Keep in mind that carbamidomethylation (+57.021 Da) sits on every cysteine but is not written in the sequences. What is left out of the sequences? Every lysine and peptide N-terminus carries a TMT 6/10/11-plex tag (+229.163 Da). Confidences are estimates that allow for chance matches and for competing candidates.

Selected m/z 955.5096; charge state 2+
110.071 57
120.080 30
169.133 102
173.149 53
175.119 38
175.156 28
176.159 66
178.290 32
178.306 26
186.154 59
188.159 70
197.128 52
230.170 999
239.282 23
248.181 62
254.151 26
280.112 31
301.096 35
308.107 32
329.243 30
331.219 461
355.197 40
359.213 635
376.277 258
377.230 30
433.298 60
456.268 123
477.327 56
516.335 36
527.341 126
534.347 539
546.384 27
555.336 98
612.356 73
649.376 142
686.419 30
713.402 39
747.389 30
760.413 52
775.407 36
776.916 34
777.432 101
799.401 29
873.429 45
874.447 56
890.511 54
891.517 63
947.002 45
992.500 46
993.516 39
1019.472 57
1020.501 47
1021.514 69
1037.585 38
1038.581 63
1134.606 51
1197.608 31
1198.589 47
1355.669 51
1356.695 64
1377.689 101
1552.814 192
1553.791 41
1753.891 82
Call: EPVGTCFLQDGTK
Conf.: confident, 99%
Alternatives: none
Modified residues: only the fixed ones
Molecular formula: C78[13C]8H138N18[15N]2O26S
Theoretical neutral mass: 1909.0021 Da
Bond coverage: 12 of 12
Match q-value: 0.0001
Observed mass: 1909.005 Da
Order not fixed by the main ion series: none
Assigned peaks: imm. F 120.080 | internal PV-CO 169.133 | internal PV 197.128 | cleaved tag 230.170 | internal PVG 254.151 | internal CF-CO 280.112 | internal CF 308.107 | a1+ 331.219 | internal PVGT 355.197 | b1+ 359.213 | y1+ 376.277 | b2+ 456.268 | y2+ 477.327 | y3-H2O+ 516.335 | a3+ 527.341 | y3+ 534.347 | b3+ 555.336 | b4+ 612.356 | y4+ 649.376 | b5+ 713.402 | y5-NH3+ 760.413 | y5+ 777.432 | b6+ 873.429 | y6+ 890.511 | parent-NH3++ 947.002 | b7+ 1020.501 | y7+ 1037.585 | y8+ 1197.608 | y10+ 1355.669

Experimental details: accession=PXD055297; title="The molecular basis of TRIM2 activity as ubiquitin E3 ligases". Organisms in this study: Homo sapiens and Mus musculus. Conditions of this sample: method: TMT isobaric labelling, high pH reversed-phase fractionation, nanoLC-MS/MS DDA; fraction: fraction 11. Protease for the digest: trypsin. Fragmentation: HCD.